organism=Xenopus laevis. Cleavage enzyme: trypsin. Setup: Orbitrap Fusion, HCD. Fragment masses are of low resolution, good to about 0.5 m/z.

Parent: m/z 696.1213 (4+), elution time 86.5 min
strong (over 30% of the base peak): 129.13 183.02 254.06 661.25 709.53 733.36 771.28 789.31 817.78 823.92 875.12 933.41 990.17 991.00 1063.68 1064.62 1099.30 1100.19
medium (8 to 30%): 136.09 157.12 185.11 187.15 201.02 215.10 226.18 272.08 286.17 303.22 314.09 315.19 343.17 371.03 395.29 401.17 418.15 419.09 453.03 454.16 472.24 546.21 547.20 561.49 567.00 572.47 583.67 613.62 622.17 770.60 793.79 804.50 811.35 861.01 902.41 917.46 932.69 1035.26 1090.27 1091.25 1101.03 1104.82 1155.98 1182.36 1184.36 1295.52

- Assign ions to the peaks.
  303.22 is y2 +RK, 418.15 is y3 +D, 546.21 is y4 +Q, 661.25 is y5 +D, 789.31 is y6 +K, 395.29 is y6++, 902.41 is y7 +I, 793.79 is y13++, 875.12 is y14++ +Y, 932.69 is y15++ +D, 622.17 is y15+++, 990.17 is y16++ +D, 1063.68 is y17++ +F, 709.53 is y17+++, 1099.30 is y18++ +A, 733.36 is y18+++, 1155.98 is y19++ +L, 804.50 is y20+++ +T, 201.02 is b2 +[Acetyl]-SA, 314.09 is b3 +L, 371.03 is b4 +G, 472.24 is b5 +T, 129.13 is y1-H2O, 401.17 is y3-NH3, 183.02 is b2-H2O, 454.16 is b5-H2O, 343.17 is a4, 286.17 is a3 or y2-NH3, 136.09 is Imm-Y, 547.20 is y4 isotope

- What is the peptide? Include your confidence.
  {"[Acetyl]-SALGTLAFDDYGRPFIIIKDQDRK": "high"}

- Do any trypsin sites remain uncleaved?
  2: after K19 and R23.